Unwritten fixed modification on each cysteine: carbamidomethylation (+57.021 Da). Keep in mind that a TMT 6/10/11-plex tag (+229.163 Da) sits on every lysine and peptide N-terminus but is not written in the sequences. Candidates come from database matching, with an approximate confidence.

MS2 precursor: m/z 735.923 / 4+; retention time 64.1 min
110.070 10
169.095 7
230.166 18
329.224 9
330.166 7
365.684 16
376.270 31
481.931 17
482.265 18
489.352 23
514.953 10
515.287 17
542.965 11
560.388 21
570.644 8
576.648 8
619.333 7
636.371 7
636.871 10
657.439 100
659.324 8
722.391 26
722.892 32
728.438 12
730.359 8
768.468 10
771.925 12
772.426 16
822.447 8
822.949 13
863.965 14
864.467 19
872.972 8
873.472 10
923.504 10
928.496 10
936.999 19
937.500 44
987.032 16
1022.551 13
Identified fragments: y4 (657.439), b9 2+ isotope (722.892), y1 (376.270), b9 2+ (722.391), y2 (489.352), y3 (560.388), b13 2+ (936.999), b12-H2O 2+ isotope (864.467), b9 3+ isotope (482.265), intact tag (230.166), b9 3+ (481.931), b10 3+ isotope (515.287), b10 2+ isotope (772.426), b4 2+ (365.684), b12-H2O 2+ (863.965), b11 2+ isotope (822.949), b10 2+ (771.925), b7 2+ isotope (636.871), y5-NH3 (768.468), b10 3+ (514.953), b12 2+ isotope (873.472), Imm-H (110.070), y4 2+ (329.224), b11 2+ (822.447), b12 2+ (872.972), b4 (730.359), b3 (659.324), b7 2+ (636.371), b3 2+ (330.166), int(PA) (169.095)
Peptide candidates:
1) YHEALAKGDVTTQVALQPALK, confident
Theoretical neutral mass: 2939.7053 Da
Intensity explained: 79%
Bond coverage: 12 of 20
Protein: Superoxide dismutase [Mn], mitochondrial (Sod2, P09671)
Organism: Mus musculus
Residues the ladder does not order: Y1-E3, L5-K7, G8-D9, V14-Q17

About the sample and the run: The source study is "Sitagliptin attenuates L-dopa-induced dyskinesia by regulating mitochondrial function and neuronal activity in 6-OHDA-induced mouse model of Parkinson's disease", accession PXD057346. Species of origin: Mus musculus. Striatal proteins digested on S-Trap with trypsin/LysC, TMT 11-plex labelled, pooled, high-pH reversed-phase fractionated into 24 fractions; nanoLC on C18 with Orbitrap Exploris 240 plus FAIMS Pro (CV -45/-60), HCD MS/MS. Sample conditions: run type: fraction series; material: striatum; mixed conditions: vehicle + L-dopa and sitagliptin + L-dopa; fraction: fraction 03. enzyme=trypsin. Run on Orbitrap Exploris 240, fragmented with HCD.